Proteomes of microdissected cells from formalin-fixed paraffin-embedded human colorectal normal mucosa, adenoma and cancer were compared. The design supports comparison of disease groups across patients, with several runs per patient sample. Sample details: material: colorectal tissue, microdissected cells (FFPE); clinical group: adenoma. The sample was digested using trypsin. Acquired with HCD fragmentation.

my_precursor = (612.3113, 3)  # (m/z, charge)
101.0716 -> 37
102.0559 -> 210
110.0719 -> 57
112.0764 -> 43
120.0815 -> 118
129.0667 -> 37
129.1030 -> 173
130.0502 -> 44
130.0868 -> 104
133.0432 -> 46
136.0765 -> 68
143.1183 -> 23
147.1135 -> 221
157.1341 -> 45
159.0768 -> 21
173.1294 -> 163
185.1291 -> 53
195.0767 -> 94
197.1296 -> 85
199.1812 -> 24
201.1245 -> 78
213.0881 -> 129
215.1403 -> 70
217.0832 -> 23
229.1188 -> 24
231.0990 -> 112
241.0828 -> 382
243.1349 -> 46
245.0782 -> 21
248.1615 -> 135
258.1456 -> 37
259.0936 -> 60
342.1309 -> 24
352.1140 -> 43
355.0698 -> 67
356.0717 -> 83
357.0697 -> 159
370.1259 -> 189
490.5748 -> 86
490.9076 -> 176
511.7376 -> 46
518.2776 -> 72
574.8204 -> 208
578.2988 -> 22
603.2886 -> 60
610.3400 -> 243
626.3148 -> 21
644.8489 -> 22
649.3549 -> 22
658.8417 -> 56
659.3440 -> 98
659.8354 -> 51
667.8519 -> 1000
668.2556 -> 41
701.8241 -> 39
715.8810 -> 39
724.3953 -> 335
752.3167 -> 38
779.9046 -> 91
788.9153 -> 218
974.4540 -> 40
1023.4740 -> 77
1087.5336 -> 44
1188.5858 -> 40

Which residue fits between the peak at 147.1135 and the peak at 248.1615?
The interval measures 101.0480 and matches threonine (T), residue mass 101.0477.

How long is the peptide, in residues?
It has 16 residues.

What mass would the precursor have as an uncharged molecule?
In daltons, 1833.912, from (m/z − 1.00728) × 3.

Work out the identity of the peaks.
| m/z | ion |
|---|---|
| 667.85 | y12^2+ |
| 241.08 | b2-H2O |
| 724.40 | y13^2+ |
| 610.34 | y11^2+ |
| 147.11 | y1 |
| 788.92 | y14^2+ |
| 102.06 | a1 |
| 574.82 | y10^2+ |
| 370.13 | b3-H2O |
| 129.10 | y1-H2O |
| 173.13 | int SL-CO |
| 248.16 | y2 |
| 231.10 | a2 |
| 130.09 | y1-NH3 |
| 659.34 | y12-NH3^2+ |
| 779.90 | y14-H2O^2+ |
| 197.13 | int LT-H2O |
| 201.12 | int SL |
| 518.28 | y9^2+ |
| 215.14 | int LT |
| 259.09 | b2 |
| 658.84 | y12-H2O^2+ |
| 185.13 | int AI |
| 243.13 | int EL |
| 157.13 | int AI-CO |
| 715.88 | y13-NH3^2+ |
| 229.12 | int LN(deam) |
| 649.35 | y6 |

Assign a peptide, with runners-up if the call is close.
EEELN(deam)AIRTENSSLTK - 0.99

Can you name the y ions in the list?
y1, y2, y6, y9, y10, y11, y12, y13 and y14.

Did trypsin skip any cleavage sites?
The chain stayed uncut after R8, which makes 1.

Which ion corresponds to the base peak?
You are looking at y12^2+ at m/z 667.8519, which corresponds to the last 12 residues (NAIRTENSSLTK), charge 2+.